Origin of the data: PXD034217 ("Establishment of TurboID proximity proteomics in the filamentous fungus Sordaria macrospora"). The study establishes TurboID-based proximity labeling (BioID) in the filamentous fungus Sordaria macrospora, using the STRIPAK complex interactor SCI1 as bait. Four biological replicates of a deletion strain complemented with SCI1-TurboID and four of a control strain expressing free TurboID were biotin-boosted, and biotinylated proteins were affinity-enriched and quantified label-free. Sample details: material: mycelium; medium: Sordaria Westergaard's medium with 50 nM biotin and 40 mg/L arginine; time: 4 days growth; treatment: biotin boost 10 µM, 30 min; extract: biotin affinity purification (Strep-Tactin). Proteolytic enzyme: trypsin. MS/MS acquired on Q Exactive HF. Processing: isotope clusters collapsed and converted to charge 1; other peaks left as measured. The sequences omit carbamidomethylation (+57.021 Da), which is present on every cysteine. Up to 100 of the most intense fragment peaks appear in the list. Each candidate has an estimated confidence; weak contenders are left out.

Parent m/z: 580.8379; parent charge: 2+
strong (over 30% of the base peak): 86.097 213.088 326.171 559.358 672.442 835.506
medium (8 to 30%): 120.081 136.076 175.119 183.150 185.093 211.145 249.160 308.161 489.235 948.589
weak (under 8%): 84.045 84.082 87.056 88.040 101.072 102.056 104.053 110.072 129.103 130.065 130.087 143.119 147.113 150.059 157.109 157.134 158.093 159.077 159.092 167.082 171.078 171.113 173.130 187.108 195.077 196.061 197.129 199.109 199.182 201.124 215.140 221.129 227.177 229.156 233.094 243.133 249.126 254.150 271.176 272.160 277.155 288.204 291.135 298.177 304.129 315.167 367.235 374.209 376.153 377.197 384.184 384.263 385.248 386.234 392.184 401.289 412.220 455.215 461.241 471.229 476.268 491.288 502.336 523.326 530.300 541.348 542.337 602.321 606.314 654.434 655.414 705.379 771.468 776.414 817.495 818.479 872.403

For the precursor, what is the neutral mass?
Multiplying (m/z − 1.00728) by 2 gives a neutral mass of 1159.661 Da.

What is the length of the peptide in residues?
Residue count: 10.

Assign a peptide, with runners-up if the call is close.
DPIYLGTLLR - 99%

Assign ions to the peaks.
ion	m/z
imm(L/I)	86.097
a1	88.040
imm(Y)	136.076
int(LG-CO)	143.119
y1-H2O	157.109
y1-NH3	158.093
int(GT)	159.077
int(LG)	171.113
y1	175.119
int(PI-CO)	183.150
a2	185.093
b2-H2O	195.077
int(TL-H2O)	197.129
int(LL-CO)	199.182
int(PI)	211.145
b2	213.088
int(TL)	215.140
int(LL)	227.177
int(IY-CO)	249.160
int(LGT-H2O)	254.150
y2-NH3	271.176
int(LGT)	272.160
int(IY)	277.155
y2	288.204
a3	298.177
b3-H2O	308.161
b3	326.171
int(PIY)	374.209
y3-NH3	384.263
int(LGTL)	385.248
y3	401.289
a4	461.241
b4-H2O	471.229
b4	489.235
y4	502.336
y9 2+	523.326
y5-H2O	541.348
y5	559.358
b5	602.321
y6-H2O	654.434
y6-NH3	655.414
y6	672.442
y7-H2O	817.495
y7-NH3	818.479
y7	835.506
y8	948.589

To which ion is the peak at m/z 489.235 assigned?
The ion b4 gives the peak at m/z 489.235; it corresponds to the first 4 residues (DPIY), charge 1+.

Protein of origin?
Uncharacterized protein (SMACR_06020, A0A8S8ZFK3), residues 334 to 343.

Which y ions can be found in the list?
y1, y2, y3, y4, y5, y6, y7, y8 and y9.

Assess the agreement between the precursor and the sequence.
With a calculated m/z of 580.8373, the error comes to +1.0 ppm.